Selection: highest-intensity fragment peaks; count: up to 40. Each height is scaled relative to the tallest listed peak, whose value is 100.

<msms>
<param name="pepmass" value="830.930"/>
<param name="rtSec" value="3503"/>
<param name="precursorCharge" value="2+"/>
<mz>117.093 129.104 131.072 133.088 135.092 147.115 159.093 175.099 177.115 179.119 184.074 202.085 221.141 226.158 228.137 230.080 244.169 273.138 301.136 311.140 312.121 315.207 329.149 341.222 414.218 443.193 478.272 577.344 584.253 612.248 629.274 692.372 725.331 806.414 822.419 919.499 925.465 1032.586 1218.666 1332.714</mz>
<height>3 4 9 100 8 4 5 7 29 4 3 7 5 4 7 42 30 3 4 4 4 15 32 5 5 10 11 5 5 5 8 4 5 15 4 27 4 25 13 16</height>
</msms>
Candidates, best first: {"NDVNWLLNDVYAPK": "confident, 99%"}
Monoisotopic mass: 1659.8257 Da
Intensity explained: 64%
Bonds covered: 12 of 13
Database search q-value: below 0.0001
Source protein: Polyprenyl synthetase family protein (KII88_06935, A0AB35G090)
Location: 177-190
Species: Leuconostoc gelidum
Neutral mass: 1659.845 Da
Stretches of unproven order: N1-D2
Peak annotations: 147.115 y(1), 244.169 y(2), 315.207 y(3), 478.272 y(4), 577.344 y(5), 692.372 y(6), 806.414 y(7), 919.499 y(8), 1032.586 y(9), 1218.666 y(10), 1332.714 y(11), 230.080 b(2), 329.149 b(3), 443.193 b(4), 629.274 b(5), 129.104 y(1)-18, 226.158 y(2)-18, 311.140 b(3)-18, 312.121 b(3)-17, 612.248 b(5)-17, 725.331 b(6)-17, 202.085 a(2), 822.419 precursor-17(2+), 228.137 int(LN), 273.138 int(NW-28), 301.136 int(NW), 341.222 int(LLN), 414.218 int(NWL), 159.093 immonium W

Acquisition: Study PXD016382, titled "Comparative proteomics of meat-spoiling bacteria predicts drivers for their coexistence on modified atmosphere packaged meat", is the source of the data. Sample details: material: bacterial cells; medium: meat simulation medium; time: exponential growth phase. Proteins were proteolysed with trypsin. Mass spectrometer Q Exactive HF-X, fragmentation HCD.